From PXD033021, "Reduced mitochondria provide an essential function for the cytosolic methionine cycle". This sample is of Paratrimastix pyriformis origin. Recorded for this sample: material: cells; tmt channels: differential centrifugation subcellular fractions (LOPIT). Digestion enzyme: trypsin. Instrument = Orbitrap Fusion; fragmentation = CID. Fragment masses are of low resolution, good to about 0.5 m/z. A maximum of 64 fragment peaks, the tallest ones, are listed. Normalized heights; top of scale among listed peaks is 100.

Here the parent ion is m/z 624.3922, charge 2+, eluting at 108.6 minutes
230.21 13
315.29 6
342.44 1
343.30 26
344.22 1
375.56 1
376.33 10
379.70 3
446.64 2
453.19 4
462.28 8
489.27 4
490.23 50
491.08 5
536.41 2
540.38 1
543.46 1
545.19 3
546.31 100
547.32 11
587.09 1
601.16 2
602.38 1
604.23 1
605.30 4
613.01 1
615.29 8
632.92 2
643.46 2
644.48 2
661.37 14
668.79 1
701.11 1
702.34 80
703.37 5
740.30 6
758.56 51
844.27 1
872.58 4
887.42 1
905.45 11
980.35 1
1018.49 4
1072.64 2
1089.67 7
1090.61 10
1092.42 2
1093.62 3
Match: [TMT6plex]-LFPN[Deamidated]GIK[TMT6plex]
Probability: 99%
Molecular formula: C54[13C]8H100N10[15N]2O14 | Precursor mass error: +0.6 ppm | Explained intensity: 84% | Protein match: Tubulin binding cofactor C (PAPYR_293, A0ABQ8UVC7) | Species: Paratrimastix pyriformis | Observed mass: 1246.770 Da | Residues whose order the peaks leave open: none
Peak identities:
230.21 13 n/a
315.29 6 a1
342.44 1 n/a
343.30 26 b1
344.22 1 n/a
375.56 1 n/a
376.33 10 y1
379.70 3 y5²⁺
446.64 2 n/a
453.19 4 y6²⁺
462.28 8 a2
489.27 4 y2
490.23 50 b2
491.08 5 b2 13C
536.41 2 n/a
540.38 1 n/a
543.46 1 n/a
545.19 3 n/a
546.31 100 y3
547.32 11 y3 13C
587.09 1 n/a
601.16 2 n/a
602.38 1 n/a
604.23 1 n/a
605.30 4 n/a
613.01 1 n/a
615.29 8 p-H2O²⁺
632.92 2 n/a
643.46 2 n/a
644.48 2 n/a
661.37 14 y4
668.79 1 n/a
701.11 1 n/a
702.34 80 b4
703.37 5 b4 13C
740.30 6 y5-H2O
758.56 51 y5
844.27 1 n/a
872.58 4 b6
887.42 1 n/a
905.45 11 y6
980.35 1 n/a
1018.49 4 n/a
1072.64 2 n/a
1089.67 7 n/a
1090.61 10 n/a
1092.42 2 n/a
1093.62 3 n/a